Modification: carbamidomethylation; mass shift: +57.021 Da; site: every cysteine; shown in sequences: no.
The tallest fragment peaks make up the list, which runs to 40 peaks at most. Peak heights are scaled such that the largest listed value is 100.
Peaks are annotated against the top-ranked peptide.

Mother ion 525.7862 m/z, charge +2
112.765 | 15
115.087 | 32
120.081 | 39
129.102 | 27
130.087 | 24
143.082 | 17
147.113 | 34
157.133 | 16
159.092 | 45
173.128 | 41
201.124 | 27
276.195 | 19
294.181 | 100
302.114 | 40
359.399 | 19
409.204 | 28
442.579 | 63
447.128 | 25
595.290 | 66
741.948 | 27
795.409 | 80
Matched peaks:
y1 +K: 147.113
y2 +F: 294.181
y3 +D: 409.204
y4 +W: 595.290
y6 +SI: 795.409
b2 +AA: 143.082
y1-H2O: 129.102
y1-NH3: 130.087
a2: 115.087
int. IS-CO: 173.128
int. IS: 201.124
int. WD: 302.114
immonium F: 120.081
immonium W: 159.092
Proposed sequence: AAISIWDFK [high]
Modifications: none
Monoisotopic mass: 1049.5546 Da
Share of listed intensity explained: 77%
Cleavages seen: 6 of 8

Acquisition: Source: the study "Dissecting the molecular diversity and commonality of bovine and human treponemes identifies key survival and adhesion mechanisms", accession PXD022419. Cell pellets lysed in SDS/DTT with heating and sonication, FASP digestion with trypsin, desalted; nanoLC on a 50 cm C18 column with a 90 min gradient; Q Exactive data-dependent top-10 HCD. Sample conditions: material: cell pellet. Proteins were proteolysed with trypsin. Spectra from Q Exactive.